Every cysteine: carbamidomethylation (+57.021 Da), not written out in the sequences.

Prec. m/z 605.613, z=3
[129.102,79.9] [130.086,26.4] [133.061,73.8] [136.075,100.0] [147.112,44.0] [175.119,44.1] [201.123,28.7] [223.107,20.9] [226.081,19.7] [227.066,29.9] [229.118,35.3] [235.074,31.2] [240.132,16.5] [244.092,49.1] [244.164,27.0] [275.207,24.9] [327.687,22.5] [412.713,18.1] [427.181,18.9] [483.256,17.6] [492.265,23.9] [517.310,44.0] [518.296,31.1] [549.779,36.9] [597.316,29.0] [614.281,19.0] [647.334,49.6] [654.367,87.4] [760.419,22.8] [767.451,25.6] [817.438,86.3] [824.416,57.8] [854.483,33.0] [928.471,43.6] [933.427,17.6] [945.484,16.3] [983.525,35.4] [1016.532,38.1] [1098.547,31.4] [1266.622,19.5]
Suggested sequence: DQSM(ox)ASYAQGIENEKK
How sure: firm
Mods: oxidation on M4; Formula: C74H119N21O30S; Matched intensity: 47%; Bonds covered: 9 of 15; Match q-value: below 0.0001; Protein's organism: Danio rerio; Stretches of unproven order: D1-Q2, S3-A5, S6-Y7, A8-Q9, N13-E14
Explained peaks: 129.102 y1-18, 130.086 y1-17, 136.075 immonium Y, 147.112 y1, 226.081 b2-18, 227.066 b2-17, 235.074 int(SM(ox)), 244.092 b2, 275.207 y2, 518.296 y4, 647.334 y5, 760.419 y6, 817.438 y7, 928.471 y8-17, 1016.532 y9, 1266.622 y11

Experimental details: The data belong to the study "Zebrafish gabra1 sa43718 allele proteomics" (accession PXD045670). Sample species: Danio rerio. Experimental condition: material: whole brain homogenate. Digestion: trypsin. Acquisition instrument: Q Exactive.